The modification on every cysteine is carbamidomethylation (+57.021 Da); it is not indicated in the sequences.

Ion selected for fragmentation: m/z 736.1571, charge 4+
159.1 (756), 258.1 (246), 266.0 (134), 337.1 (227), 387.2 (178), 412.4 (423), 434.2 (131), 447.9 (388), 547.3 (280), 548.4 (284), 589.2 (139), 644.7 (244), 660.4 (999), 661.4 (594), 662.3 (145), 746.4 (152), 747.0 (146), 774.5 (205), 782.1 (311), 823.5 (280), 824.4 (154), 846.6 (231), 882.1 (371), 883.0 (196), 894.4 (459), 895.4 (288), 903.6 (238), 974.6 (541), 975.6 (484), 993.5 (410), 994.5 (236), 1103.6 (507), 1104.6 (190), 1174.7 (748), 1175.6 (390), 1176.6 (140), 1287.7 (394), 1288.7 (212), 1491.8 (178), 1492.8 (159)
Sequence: GHAAPILYAVWAEAGFLAEAELLNLR(+10)K(+8) - 99%
Modified residues: a heavy SILAC label on R26 and a heavy SILAC label on K27
Elemental formula: C125[13C]12H211N29[15N]6O36
Monoisotopic mass: 2940.5981 Da
Precursor mass error: +0.4 ppm
Bonds covered: 20 of 26
From protein: Transketolase (TKT, P29401)
Residues: 76-102
Precursor neutral mass: 2940.599 Da
Stretches of unproven order: G1-A3, G15-F16, N24-K27
Peaks accounted for:
immonium W: 159.1
b(3): 266.0
b(4): 337.1
b(8) 2+: 412.4
b(5): 434.2
b(9) 2+: 447.9
b(6): 547.3
y(4): 548.4
b(7): 660.4
y(5): 661.4
y(5) iso1: 662.3
y(13) 2+: 746.4
y(6): 774.5
y(14) 2+: 782.1
b(8): 823.5
b(8) iso1: 824.4
y(15) 2+: 846.6
y(16) 2+: 882.1
b(9): 894.4
b(9) iso1: 895.4
y(7): 903.6
y(8): 974.6
b(10): 993.5
b(10) iso1: 994.5
y(9): 1103.6
y(9) iso1: 1104.6
y(10): 1174.7
y(10) iso1: 1175.6
y(11): 1287.7
y(11) iso1: 1288.7
y(13): 1491.8
y(13) iso1: 1492.8

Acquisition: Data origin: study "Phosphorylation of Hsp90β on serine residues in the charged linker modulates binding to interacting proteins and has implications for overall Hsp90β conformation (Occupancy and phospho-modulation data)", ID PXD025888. The specimen is from Homo sapiens. Note that the instrument was Orbitrap Fusion. Low-resolution MS/MS; allow 0.5 m/z on fragment masses.